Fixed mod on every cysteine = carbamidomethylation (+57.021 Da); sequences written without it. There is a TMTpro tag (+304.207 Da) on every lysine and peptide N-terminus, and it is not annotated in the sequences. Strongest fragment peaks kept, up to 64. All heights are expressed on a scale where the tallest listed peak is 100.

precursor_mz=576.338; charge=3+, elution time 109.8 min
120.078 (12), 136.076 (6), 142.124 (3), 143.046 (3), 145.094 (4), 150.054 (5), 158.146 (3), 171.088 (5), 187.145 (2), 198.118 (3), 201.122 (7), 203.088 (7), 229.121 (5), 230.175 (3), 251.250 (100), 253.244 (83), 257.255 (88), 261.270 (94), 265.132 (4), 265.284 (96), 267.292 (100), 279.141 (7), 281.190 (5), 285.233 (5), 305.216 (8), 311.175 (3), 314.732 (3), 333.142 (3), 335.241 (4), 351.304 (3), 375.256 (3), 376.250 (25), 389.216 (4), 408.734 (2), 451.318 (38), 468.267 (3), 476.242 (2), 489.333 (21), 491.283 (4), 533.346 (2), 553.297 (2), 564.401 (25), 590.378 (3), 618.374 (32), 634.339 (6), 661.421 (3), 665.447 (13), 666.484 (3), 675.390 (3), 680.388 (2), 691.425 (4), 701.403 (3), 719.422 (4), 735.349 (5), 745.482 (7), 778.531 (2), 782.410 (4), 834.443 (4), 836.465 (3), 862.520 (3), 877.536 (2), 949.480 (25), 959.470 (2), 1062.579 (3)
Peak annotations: y1 at 451.318 | y2 at 564.401 | y3 at 665.447 | y4 at 778.531 | b1 at 376.250 | b2 at 489.333 | b3 at 618.374 | b4 at 719.422 | b5 at 834.443 | b6 at 949.480 | a3 at 590.378 | a4 at 691.425
Best match: AIETDDLTIK, probability 99%
Modifications: only the fixed ones
Theoretical neutral mass: 1726.0010 Da
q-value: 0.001

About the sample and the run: In terms of species, the sample is from Cricetulus griseus. The sample: run type: fraction series; strain: CHO-K1 GS; material: cells; extract: tryptic peptides, high pH reversed-phase fraction; fraction: fraction 2. The proteins underwent trypsin digestion. Spectra from timsTOF Pro.